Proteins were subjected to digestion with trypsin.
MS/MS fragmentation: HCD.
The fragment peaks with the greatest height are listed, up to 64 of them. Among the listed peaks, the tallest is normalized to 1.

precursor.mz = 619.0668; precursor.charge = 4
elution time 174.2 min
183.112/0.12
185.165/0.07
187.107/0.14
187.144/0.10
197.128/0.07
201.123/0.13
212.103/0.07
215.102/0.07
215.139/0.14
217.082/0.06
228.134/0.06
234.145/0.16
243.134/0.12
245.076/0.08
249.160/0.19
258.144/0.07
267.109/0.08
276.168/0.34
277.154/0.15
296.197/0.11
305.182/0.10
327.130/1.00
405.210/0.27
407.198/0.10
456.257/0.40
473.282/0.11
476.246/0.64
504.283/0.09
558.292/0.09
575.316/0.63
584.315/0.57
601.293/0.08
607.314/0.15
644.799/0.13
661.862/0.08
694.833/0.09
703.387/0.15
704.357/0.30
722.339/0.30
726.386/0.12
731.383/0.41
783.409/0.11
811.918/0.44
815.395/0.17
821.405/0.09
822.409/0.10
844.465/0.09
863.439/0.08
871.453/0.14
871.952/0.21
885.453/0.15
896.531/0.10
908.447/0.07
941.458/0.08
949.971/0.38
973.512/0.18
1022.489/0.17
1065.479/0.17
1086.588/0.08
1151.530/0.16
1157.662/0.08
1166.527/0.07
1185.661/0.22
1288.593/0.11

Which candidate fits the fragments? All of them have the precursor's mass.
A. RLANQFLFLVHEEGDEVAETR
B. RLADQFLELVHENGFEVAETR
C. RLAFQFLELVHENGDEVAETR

Option B. b and y ions matched: 7 for A, 24 for B and 7 for C.

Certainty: firm, 99%
What each peak is: 276.17 y2; 405.21 y3; 476.25 y4; 575.32 y5; 704.36 y6; 908.45 y8; 1022.49 y9; 1151.53 y10; 1288.59 y11; 644.80 y11^2; 815.40 y14^2; 456.26 b4; 584.32 b5; 731.38 b6; 844.47 b7; 973.51 b8; 1086.59 b9; 1185.66 b10; 661.86 b11^2; 726.39 b12^2; 783.41 b13^2; 811.92 b14^2; 885.45 b15^2; 949.97 b16^2; 558.29 y5-NH3; 941.46 b16-NH3^2; 703.39 a6; 1157.66 a10; 215.14 internal-LE-CO; 243.13 internal-LE; 267.11 internal-HE